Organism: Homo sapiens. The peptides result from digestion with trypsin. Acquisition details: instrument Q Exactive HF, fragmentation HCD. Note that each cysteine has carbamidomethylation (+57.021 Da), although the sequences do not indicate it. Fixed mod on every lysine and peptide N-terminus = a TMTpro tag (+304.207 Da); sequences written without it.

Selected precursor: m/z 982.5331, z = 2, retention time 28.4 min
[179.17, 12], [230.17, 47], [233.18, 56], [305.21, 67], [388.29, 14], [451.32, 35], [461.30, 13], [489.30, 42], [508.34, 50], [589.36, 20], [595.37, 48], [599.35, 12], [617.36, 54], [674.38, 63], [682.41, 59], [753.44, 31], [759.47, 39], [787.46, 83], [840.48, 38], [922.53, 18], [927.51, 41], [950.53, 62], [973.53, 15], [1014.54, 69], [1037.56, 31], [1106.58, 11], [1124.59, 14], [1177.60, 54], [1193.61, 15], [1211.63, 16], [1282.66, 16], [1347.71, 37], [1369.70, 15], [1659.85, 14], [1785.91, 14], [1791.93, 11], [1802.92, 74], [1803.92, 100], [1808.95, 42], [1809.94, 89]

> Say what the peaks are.
y(1) +K (451.32) | y(2) +G (508.34) | y(3) +S (595.37) | y(4) +S (682.41) | y(5) +A (753.44) | y(6) +S (840.48) | y(7) +S (927.51) | y(8) +S (1014.54) | y(9) +Y (1177.60) | y(11) +GL (1347.71) | b(2) +PS (489.30) | b(3) +Q (617.36) | b(4) +G (674.38) | b(5) +L (787.46) | b(6) +Y (950.53) | b(7) +S (1037.56) | b(8) +S (1124.59) | b(9) +S (1211.63) | b(10) +A (1282.66) | b(11) +S (1369.70) | b(3)-H2O (599.35) | b(8)-H2O (1106.58) | b(9)-H2O (1193.61) | a(2) (461.30) | a(3) (589.36) | a(5) (759.47) | a(6) (922.53) | parent-H2O++ (973.53) | intact tag (305.21)

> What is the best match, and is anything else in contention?
1) PSQGLYSSSASSGK [high]

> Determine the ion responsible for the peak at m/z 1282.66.
m/z 1282.66: b(10), the first 10 residues (PSQGLYSSSA), charge 1+.

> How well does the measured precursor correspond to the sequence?
A theoretical m/z of 982.5327 puts the error at +0.4 ppm.

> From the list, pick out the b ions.
b2, b3, b4, b5, b6, b7, b8, b9, b10 and b11.

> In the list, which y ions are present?
y1, y2, y3, y4, y5, y6, y7, y8, y9 and y11.